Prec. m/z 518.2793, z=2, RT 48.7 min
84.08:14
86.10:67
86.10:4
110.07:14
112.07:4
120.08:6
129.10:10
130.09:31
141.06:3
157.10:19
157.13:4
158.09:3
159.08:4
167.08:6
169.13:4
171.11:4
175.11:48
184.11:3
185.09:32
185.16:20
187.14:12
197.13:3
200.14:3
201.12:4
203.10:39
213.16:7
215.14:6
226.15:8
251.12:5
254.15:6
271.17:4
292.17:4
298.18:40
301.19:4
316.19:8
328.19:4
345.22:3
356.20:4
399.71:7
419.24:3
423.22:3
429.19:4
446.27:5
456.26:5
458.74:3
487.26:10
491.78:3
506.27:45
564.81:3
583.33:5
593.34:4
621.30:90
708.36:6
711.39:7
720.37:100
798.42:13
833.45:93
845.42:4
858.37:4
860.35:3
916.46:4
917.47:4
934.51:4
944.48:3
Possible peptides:
#1 TTLVDSMLR - high, 99%
PTMs: none
Molecular formula: C43H78N12O15S
Precursor error: +1.0 ppm
Order taken from the database: M7-R9
Assigned peaks:
86.10  Imm-L/I
158.09  y1-NH3
175.11  a2
185.09  b2-H2O
185.16  internal LV-CO
187.14  internal TL-CO
197.13  internal TL-H2O
203.10  b2
213.16  internal LV
215.14  internal TL
271.17  y2-NH3
298.18  b3-H2O
316.19  b3
328.19  internal LVD
419.24  y3
506.27  y4
621.30  y5
720.37  y6
833.45  y7
917.47  y8-NH3
934.51  y8

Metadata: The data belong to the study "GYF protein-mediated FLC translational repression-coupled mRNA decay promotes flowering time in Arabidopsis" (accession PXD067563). The material is from Arabidopsis thaliana. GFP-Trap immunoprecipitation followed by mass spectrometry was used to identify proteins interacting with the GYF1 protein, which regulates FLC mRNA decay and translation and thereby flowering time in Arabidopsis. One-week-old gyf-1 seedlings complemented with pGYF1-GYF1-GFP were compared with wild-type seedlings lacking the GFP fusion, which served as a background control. Sample details: material: seedlings; time: 1 week old; genotype: gyf-1 complemented with pGYF1-GYF1-GFP; treatment: GFP-Trap pull-down; extract: GFP-Trap immunoprecipitate, on-bead digest. Peptides were generated by digestion with trypsin. Instrument: Orbitrap Eclipse (fragmentation by HCD).